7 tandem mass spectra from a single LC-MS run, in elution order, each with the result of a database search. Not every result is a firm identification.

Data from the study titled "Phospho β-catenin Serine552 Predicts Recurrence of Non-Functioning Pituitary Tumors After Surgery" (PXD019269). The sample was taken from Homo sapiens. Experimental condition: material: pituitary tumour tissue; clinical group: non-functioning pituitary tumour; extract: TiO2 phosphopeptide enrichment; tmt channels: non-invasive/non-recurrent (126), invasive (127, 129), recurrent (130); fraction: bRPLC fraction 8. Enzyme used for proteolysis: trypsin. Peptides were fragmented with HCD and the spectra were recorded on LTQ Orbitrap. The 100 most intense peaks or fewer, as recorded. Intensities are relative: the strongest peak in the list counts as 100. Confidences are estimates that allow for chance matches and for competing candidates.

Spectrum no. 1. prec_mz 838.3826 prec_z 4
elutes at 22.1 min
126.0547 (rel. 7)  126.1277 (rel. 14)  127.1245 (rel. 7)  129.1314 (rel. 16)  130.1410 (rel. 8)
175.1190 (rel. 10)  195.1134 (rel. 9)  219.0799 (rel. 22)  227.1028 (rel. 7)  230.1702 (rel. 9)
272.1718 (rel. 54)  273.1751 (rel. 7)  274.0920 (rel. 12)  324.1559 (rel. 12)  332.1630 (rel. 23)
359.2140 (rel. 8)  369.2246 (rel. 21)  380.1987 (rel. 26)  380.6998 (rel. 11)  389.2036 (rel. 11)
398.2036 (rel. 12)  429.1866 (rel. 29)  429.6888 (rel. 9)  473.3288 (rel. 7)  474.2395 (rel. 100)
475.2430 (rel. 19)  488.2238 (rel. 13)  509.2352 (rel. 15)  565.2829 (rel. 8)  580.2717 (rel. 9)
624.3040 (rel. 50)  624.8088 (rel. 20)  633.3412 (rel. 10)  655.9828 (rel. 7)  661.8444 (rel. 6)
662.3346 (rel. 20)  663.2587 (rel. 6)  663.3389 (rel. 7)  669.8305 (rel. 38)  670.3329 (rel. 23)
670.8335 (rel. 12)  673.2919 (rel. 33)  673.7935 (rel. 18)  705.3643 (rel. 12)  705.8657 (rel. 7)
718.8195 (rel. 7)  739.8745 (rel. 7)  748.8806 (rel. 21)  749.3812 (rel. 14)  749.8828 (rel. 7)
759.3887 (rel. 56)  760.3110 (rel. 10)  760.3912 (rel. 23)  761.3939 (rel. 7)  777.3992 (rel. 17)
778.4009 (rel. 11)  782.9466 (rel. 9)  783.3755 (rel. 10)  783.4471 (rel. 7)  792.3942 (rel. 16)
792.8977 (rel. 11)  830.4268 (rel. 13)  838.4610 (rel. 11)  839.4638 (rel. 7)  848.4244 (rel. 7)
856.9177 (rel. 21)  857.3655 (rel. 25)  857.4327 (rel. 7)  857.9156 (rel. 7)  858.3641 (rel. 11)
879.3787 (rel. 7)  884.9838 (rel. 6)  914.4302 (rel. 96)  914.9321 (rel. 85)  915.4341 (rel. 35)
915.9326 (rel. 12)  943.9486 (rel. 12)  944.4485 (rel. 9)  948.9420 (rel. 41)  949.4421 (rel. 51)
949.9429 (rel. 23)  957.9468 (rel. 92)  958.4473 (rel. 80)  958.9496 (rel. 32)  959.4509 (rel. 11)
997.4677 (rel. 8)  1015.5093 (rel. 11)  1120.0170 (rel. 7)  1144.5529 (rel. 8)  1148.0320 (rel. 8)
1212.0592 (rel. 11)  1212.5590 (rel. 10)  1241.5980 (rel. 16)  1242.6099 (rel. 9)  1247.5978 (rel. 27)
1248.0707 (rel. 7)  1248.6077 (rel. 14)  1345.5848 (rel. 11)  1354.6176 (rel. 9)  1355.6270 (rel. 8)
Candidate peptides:
1. [+229.1629]-EDPQARPLEGSSSEDSPPEGQAPPSHS[+79.9663]PR | 0.95
Peak assignments:
reporter 126.1277
reporter 127.1245
reporter 129.1314
reporter 130.1410
y1 175.1190
internal PP 195.1134
internal PE 227.1028
intact tag 230.1702
y2 272.1718
y2 M+1 273.1751
internal PPE 324.1559
b1 359.2140
y7-H3PO4^2+ 380.1987
y7-H3PO4^2+ M+1 380.6998
y7^2+ 429.1866
y7^2+ M+1 429.6888
b2 474.2395
b2 M+1 475.2430
internal PPEGQ 509.2352
y5-H3PO4 565.2829
internal PPEGQA 580.2717
b9^2+ 633.3412
b10^2+ 661.8444
y6-H3PO4 662.3346
y5 663.2587
y6-H3PO4 M+1 663.3389
y13-H3PO4^2+ 669.8305
y13-H3PO4^2+ M+1 670.3329
y13-H3PO4^2+ M+2 670.8335
b11^2+ 705.3643
b11^2+ M+1 705.8657
y13^2+ 718.8195
b12-H2O^2+ 739.8745
b12^2+ 748.8806
b12^2+ M+1 749.3812
b12^2+ M+2 749.8828
y7-H3PO4 759.3887
y6 760.3110
y7-H3PO4 M+1 760.3912
y7-H3PO4 M+2 761.3939
b13^2+ 792.3942
b13^2+ M+1 792.8977
y8-H3PO4 830.4268
b14^2+ 856.9177
y7 857.3655
y7 M+1 858.3641
b15^2+ 914.4302
b15^2+ M+1 914.9321
b15^2+ M+2 915.4341
b15^2+ M+3 915.9326
b16-H2O^2+ 948.9420
b16-H2O^2+ M+1 949.4421
b16-H2O^2+ M+2 949.9429
b16^2+ 957.9468
b16^2+ M+1 958.4473
b16^2+ M+2 958.9496
b16^2+ M+3 959.4509
b17-H2O^2+ 997.4677
y10-H3PO4 1015.5093
y11-H3PO4 1144.5529
b20^2+ 1148.0320
b21^2+ 1212.0592
b21^2+ M+1 1212.5590
y12-H3PO4 1241.5980
y12-H3PO4 M+1 1242.6099

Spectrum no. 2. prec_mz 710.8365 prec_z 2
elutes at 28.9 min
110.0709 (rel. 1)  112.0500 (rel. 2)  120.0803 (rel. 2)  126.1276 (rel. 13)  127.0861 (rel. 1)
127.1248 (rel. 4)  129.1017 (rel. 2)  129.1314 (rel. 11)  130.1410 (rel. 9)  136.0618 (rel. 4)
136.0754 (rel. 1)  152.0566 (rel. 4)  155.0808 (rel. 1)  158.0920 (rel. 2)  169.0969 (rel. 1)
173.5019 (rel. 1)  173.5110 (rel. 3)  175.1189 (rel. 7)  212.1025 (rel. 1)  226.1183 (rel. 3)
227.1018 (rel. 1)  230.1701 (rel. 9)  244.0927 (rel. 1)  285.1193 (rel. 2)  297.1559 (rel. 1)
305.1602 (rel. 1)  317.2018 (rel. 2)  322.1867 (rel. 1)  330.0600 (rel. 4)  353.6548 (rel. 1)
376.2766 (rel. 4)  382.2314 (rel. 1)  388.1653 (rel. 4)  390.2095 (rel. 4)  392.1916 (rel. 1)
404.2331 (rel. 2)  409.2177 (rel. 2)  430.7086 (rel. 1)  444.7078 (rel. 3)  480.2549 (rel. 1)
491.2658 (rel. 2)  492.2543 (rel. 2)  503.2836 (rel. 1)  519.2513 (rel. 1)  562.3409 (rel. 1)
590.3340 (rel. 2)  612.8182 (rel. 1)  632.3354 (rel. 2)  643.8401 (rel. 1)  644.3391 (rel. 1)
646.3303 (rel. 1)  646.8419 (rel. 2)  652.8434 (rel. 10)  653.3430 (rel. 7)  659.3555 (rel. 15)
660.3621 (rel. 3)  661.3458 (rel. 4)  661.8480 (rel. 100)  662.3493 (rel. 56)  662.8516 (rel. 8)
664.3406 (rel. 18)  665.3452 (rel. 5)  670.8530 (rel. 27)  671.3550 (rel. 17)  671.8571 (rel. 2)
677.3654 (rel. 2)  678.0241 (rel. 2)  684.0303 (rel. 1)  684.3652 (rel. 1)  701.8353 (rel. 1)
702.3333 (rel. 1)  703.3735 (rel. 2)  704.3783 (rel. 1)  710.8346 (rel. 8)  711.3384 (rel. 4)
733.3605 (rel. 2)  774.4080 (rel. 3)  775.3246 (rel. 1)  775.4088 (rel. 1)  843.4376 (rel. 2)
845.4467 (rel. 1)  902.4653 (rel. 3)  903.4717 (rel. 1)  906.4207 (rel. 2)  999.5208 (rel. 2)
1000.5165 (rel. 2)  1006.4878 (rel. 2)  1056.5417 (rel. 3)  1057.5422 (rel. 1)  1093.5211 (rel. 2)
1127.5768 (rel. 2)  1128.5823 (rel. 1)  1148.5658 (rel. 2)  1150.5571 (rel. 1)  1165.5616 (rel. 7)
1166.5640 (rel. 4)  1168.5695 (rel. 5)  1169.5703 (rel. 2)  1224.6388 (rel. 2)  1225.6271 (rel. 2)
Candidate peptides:
1. [+229.1629]-SSSVS[+79.9663]PSASFR | 0.90
2. [+229.1629]-SSSVSPS[+79.9663]ASFR | 0.05
Peak assignments, taking the likeliest candidate:
F immonium 120.0803
reporter 126.1276
reporter 127.1248
reporter 129.1314
reporter 130.1410
y1-NH3 158.0920
y1 175.1189
intact tag 230.1701
y2-NH3 305.1602
b1 317.2018
y2 322.1867
y3-NH3 392.1916
b2 404.2331
y3 409.2177
y4 480.2549
b3 491.2658
a4 562.3409
b4 590.3340
y6-H2O 646.3303
b5-H3PO4 659.3555
b5-H3PO4 M+1 660.3621
precursor-H3PO4^2+ 661.8480
precursor-H3PO4^2+ M+1 662.3493
precursor-H3PO4^2+ M+2 662.8516
y6 664.3406
y6 M+1 665.3452
precursor-H2O^2+ 701.8353
precursor-H2O^2+ M+1 702.3333
precursor^2+ 710.8346
precursor^2+ M+1 711.3384
y7-H3PO4 733.3605
b7-H3PO4 843.4376
y10-H3PO4 1006.4878

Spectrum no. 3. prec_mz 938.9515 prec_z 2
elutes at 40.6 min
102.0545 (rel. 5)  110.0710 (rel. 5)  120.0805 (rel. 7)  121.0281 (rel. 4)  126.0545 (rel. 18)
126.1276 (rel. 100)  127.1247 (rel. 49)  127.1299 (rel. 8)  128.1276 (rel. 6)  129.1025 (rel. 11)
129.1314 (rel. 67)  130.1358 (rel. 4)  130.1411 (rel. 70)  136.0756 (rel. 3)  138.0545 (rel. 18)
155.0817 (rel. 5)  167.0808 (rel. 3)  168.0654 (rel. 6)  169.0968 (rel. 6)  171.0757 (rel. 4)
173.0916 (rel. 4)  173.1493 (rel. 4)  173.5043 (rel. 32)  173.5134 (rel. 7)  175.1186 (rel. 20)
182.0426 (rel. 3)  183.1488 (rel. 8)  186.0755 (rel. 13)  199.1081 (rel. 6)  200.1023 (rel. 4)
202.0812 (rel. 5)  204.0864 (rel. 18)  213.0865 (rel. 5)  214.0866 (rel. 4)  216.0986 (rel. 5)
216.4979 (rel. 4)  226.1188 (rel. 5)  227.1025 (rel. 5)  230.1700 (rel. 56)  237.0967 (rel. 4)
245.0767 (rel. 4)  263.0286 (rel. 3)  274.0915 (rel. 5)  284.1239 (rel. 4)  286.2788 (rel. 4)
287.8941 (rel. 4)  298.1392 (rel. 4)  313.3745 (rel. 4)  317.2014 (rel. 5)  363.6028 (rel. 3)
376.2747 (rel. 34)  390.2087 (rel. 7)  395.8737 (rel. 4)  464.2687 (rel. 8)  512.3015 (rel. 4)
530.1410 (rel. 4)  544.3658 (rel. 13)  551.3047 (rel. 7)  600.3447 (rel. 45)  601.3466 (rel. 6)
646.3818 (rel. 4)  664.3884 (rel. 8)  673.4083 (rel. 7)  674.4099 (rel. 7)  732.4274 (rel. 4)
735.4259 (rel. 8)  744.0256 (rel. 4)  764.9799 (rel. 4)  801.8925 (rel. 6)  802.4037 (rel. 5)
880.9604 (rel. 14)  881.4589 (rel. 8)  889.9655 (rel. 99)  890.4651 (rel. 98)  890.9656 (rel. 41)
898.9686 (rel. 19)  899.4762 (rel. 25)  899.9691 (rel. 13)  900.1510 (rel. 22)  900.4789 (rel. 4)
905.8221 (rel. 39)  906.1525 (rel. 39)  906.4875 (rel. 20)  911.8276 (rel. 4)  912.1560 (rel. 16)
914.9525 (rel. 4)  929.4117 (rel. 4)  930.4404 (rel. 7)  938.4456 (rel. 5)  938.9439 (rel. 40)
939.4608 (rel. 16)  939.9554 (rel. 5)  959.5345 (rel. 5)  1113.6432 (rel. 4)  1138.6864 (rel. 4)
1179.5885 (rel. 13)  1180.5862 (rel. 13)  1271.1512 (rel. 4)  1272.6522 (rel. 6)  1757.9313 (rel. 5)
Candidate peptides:
1. [+229.1629]-SFSLAS[+79.9663]SSNSPISQR | 0.40
2. [+229.1629]-SFSLASSSNS[+79.9663]PISQR | 0.35
3. [+229.1629]-SFSLASS[+79.9663]SNSPISQR | 0.20
4. [+229.1629]-SFSLASSS[+79.9663]NSPISQR | 0.05
Peak assignments, taking the likeliest candidate:
F immonium 120.0805
reporter 126.1276
reporter 127.1247
reporter 127.1299
reporter 128.1276
reporter 129.1314
reporter 130.1358
reporter 130.1411
y1 175.1186
intact tag 230.1700
b1 317.2014
y3 390.2087
b2 464.2687
b3 551.3047
y5 600.3447
y5 M+1 601.3466
b4 664.3884
b5 735.4259
precursor-H3PO4^2+ 889.9655
precursor-H3PO4^2+ M+1 890.4651
precursor-H3PO4^2+ M+2 890.9656
precursor-NH3^2+ 930.4404
b10-H3PO4 1179.5885
b10-H3PO4 M+1 1180.5862

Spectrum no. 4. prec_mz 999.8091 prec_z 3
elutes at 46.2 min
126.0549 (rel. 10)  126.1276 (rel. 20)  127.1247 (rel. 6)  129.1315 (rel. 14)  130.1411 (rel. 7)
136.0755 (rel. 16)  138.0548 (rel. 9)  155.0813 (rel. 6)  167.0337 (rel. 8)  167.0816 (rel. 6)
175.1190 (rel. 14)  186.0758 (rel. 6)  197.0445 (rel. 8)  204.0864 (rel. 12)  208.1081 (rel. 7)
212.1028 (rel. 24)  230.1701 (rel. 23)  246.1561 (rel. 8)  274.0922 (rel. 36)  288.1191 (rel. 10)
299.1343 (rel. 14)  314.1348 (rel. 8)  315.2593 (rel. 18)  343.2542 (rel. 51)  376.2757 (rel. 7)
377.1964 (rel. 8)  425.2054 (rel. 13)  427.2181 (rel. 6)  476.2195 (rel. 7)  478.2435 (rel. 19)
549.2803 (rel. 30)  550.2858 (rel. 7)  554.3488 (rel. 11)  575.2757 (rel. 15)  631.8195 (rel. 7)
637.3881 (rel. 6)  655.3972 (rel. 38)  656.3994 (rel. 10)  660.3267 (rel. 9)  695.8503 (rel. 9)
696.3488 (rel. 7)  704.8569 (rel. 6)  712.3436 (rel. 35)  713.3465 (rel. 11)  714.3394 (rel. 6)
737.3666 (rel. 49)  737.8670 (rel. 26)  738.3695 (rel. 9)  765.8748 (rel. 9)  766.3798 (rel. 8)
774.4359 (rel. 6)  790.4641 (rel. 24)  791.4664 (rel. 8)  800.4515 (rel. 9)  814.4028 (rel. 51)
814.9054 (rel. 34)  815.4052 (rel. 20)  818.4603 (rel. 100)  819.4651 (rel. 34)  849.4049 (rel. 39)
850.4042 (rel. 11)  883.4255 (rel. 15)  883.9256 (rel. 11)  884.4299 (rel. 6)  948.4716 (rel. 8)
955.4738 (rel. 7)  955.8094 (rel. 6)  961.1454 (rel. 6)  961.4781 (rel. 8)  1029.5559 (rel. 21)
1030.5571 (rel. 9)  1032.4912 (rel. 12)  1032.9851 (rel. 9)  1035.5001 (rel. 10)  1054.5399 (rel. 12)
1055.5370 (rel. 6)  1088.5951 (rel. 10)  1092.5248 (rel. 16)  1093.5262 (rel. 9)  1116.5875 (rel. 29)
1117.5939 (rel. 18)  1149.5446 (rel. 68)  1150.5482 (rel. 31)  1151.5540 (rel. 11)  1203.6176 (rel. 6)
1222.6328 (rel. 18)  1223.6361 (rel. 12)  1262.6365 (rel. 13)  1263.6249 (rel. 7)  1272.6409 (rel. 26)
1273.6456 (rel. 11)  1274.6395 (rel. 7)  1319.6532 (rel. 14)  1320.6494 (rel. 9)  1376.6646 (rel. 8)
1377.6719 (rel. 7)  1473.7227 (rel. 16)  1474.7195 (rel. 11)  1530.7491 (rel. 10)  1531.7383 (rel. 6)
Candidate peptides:
1. [+229.1629]-LPNTYPNSSS[+79.9663]PGPGGLGGSVHYATMAR | 0.98
Peak assignments:
reporter 126.1276
reporter 127.1247
reporter 129.1315
reporter 130.1411
Y immonium 136.0755
internal PG 155.0813
y1 175.1190
internal PN 212.1028
intact tag 230.1701
y2 246.1561
internal PNS 299.1343
a1 315.2593
b1 343.2542
y3 377.1964
y7^2+ 425.2054
y4 478.2435
y5 549.2803
y5 M+1 550.2858
b3 554.3488
y11^2+ 575.2757
y12^2+ 631.8195
b4-H2O 637.3881
b4 655.3972
b4 M+1 656.3994
y13^2+ 660.3267
y6 712.3436
y6 M+1 713.3465
y15^2+ 737.3666
y15^2+ M+1 737.8670
y15^2+ M+2 738.3695
y16^2+ 765.8748
y16^2+ M+1 766.3798
a5 790.4641
a5 M+1 791.4664
b5-H2O 800.4515
y17^2+ 814.4028
y17^2+ M+1 814.9054
y17^2+ M+2 815.4052
b5 818.4603
b5 M+1 819.4651
y7 849.4049
y7 M+1 850.4042
y8 948.4716
b7 1029.5559
b7 M+1 1030.5571
y9 1035.5001
a8 1088.5951
y10 1092.5248
y10 M+1 1093.5262
b8 1116.5875
b8 M+1 1117.5939
y11 1149.5446
y11 M+1 1150.5482
y11 M+2 1151.5540
b9 1203.6176
y12 1262.6365
b10-H3PO4 1272.6409
b10-H3PO4 M+1 1273.6456
b10-H3PO4 M+2 1274.6395
y13 1319.6532
y13 M+1 1320.6494
y14 1376.6646
y14 M+1 1377.6719
y15 1473.7227
y15 M+1 1474.7195
y16 1530.7491

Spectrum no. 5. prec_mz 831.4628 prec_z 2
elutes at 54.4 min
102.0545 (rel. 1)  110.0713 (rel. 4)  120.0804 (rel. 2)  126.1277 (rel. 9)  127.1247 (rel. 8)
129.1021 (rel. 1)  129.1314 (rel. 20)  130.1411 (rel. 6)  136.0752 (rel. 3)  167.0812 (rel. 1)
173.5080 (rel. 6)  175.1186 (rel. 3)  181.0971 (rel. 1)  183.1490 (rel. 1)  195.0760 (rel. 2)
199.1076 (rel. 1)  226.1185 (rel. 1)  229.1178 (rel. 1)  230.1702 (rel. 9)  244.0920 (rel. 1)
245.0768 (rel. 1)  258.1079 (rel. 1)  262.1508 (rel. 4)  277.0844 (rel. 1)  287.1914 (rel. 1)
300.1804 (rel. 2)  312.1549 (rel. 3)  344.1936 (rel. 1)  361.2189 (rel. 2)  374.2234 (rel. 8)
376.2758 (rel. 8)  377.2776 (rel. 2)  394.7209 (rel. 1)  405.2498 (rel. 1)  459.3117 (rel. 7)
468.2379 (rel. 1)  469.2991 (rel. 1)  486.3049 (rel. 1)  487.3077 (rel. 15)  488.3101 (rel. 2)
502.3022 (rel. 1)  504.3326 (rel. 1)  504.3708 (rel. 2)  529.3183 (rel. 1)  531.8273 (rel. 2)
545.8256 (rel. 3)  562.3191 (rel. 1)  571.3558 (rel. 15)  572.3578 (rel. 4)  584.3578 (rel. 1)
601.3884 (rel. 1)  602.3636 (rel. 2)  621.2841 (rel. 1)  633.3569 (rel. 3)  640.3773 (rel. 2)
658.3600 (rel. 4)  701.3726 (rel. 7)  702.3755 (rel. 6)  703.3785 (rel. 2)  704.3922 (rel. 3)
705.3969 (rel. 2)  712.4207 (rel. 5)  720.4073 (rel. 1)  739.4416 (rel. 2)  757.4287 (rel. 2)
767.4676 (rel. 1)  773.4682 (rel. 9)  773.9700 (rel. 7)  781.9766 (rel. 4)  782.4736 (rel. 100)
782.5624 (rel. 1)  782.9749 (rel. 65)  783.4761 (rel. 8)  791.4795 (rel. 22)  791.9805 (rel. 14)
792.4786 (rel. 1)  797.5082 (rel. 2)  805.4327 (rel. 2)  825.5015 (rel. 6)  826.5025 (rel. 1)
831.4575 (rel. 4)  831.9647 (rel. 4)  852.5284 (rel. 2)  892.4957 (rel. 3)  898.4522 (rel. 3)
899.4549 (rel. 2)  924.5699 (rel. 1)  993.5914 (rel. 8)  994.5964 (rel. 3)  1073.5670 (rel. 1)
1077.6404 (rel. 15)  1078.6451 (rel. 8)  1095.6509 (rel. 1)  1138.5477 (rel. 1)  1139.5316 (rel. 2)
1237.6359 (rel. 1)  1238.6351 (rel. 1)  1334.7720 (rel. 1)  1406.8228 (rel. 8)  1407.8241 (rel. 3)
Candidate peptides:
1. [+229.1629]-GSLPQLVS[+79.9663]PIVSR | 0.99
Peak assignments:
reporter 126.1277
reporter 127.1247
reporter 129.1314
reporter 130.1411
y1 175.1186
internal PQ 226.1185
intact tag 230.1702
y2 262.1508
b1 287.1914
y3-NH3 344.1936
y3 361.2189
b2 374.2234
a3 459.3117
b3-H2O 469.2991
b3 487.3077
b3 M+1 488.3101
y5 571.3558
y5 M+1 572.3578
b4 584.3578
y6-H3PO4 640.3773
b5 712.4207
y7-H3PO4 739.4416
precursor-H3PO4^2+ 782.4736
precursor-H3PO4^2+ M+1 782.9749
precursor-H3PO4^2+ M+2 783.4761
a6 797.5082
b6 825.5015
b6 M+1 826.5025
precursor^2+ 831.4575
precursor^2+ M+1 831.9647
y8-H3PO4 852.5284
b7 924.5699
b8-H3PO4 993.5914
b8-H3PO4 M+1 994.5964
b8-H2O 1073.5670
y10-H3PO4 1077.6404
y10-H3PO4 M+1 1078.6451

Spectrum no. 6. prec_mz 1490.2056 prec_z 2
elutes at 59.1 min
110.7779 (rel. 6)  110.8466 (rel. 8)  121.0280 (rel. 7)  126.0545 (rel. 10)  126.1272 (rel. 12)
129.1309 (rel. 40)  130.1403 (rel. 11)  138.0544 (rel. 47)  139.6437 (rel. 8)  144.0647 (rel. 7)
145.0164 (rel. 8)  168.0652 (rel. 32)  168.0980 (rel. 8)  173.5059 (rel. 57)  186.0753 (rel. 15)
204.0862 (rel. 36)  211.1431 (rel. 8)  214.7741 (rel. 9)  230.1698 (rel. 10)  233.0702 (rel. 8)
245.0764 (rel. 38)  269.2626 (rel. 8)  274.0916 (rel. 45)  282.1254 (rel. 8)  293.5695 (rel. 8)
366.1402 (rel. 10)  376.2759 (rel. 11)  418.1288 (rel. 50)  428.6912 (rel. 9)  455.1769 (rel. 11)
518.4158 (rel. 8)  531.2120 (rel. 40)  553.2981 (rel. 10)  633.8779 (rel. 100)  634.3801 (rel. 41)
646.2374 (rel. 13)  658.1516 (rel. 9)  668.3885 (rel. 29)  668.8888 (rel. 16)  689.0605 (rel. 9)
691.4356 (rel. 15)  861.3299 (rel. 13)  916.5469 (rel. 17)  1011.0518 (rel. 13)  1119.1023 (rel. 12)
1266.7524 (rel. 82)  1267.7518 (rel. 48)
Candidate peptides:
1. [+42.0106]-MEDLDQSPLVSSSDS[+79.9663]PPRPQPAFK[+229.1629] | 0.90
Peak assignments:
reporter 126.1272
reporter 129.1309
reporter 130.1403
intact tag 230.1698
y1 376.2759
b3 418.1288
b4 531.2120
b5 646.2374
y4 691.4356
b7 861.3299
y6 916.5469
y17-H3PO4^2+ 1011.0518
y9 1266.7524
y9 M+1 1267.7518

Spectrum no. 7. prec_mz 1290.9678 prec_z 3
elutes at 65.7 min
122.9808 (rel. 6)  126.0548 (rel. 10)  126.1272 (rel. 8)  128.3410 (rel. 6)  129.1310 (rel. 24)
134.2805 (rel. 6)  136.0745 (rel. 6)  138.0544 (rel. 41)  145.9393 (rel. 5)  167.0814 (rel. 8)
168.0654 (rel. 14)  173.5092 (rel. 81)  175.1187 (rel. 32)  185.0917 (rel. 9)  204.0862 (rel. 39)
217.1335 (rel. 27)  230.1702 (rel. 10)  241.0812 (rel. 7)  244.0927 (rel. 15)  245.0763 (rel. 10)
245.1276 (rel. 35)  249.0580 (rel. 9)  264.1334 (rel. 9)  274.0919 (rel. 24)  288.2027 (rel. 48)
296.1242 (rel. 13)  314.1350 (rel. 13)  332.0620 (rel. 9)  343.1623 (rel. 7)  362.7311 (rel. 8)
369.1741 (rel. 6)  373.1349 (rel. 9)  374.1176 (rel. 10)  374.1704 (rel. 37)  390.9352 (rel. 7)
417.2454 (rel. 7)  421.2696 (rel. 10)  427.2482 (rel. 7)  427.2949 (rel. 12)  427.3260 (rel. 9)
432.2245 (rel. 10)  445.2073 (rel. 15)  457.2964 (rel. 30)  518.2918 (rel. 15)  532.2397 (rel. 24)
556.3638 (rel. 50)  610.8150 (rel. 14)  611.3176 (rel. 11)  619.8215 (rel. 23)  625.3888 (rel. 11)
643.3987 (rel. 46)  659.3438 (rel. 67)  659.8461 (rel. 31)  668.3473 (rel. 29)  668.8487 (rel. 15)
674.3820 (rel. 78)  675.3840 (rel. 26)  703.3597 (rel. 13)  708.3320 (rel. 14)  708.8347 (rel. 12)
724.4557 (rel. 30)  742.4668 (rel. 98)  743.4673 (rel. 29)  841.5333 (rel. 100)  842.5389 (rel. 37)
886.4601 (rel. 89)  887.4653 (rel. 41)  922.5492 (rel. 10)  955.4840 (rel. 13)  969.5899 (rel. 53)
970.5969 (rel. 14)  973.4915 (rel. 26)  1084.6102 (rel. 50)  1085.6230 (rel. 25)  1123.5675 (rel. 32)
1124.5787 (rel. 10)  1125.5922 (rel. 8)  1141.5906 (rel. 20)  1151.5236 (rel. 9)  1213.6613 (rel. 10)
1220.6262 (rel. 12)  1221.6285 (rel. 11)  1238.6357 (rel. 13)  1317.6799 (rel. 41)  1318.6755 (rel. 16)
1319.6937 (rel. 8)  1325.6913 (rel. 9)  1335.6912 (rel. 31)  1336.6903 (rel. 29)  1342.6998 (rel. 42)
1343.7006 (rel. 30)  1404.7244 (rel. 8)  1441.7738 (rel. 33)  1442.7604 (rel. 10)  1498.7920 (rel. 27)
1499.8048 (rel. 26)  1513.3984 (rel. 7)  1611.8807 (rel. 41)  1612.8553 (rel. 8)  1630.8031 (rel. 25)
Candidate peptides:
1. [+229.1629]-QVVSVVQDEEVGLPFEASPES[+79.9663]PPPASPDGVTEIR | 0.75
2. [+229.1629]-QVVSVVQDEEVGLPFEASPESPPPAS[+79.9663]PDGVTEIR | 0.15
3. [+229.1629]-QVVSVVQDEEVGLPFEAS[+79.9663]PESPPPASPDGVTEIR | 0.05
Peak assignments, taking the likeliest candidate:
reporter 126.1272
reporter 129.1310
internal SP-H2O 167.0814
y1 175.1187
internal SP 185.0917
internal PF-CO 217.1335
intact tag 230.1702
internal QD 244.0927
internal DE 245.0763
internal PF 245.1276
y2 288.2027
internal SPE-H2O 296.1242
internal SPE 314.1350
internal VQD 343.1623
internal PDGV 369.1741
internal QDE 373.1349
internal DEE 374.1176
internal PFE 374.1704
y3 417.2454
internal PFEA 445.2073
b2 457.2964
y4 518.2918
internal PFEAS 532.2397
b3 556.3638
y12-H2O^2+ 610.8150
y12-H2O^2+ M+1 611.3176
y12^2+ 619.8215
b4-H2O 625.3888
b4 643.3987
y13-H2O^2+ 659.3438
y13-H2O^2+ M+1 659.8461
y13^2+ 668.3473
y13^2+ M+1 668.8487
y6 674.3820
y6 M+1 675.3840
b5-H2O 724.4557
b5 742.4668
b5 M+1 743.4673
b6 841.5333
b6 M+1 842.5389
y8 886.4601
y8 M+1 887.4653
y9-H2O 955.4840
b7 969.5899
b7 M+1 970.5969
y9 973.4915
b8 1084.6102
b8 M+1 1085.6230
y11-H2O 1123.5675
y11-H2O M+1 1124.5787
y11 1141.5906
b9 1213.6613
y12-H2O 1220.6262
y12-H2O M+1 1221.6285
y12 1238.6357
y13-H2O 1317.6799
y13-H2O M+1 1318.6755
y13 1335.6912
y13 M+1 1336.6903
b10 1342.6998
b10 M+1 1343.7006
b11 1441.7738
b12 1498.7920
b12 M+1 1499.8048
b13 1611.8807
y16-H3PO4 1630.8031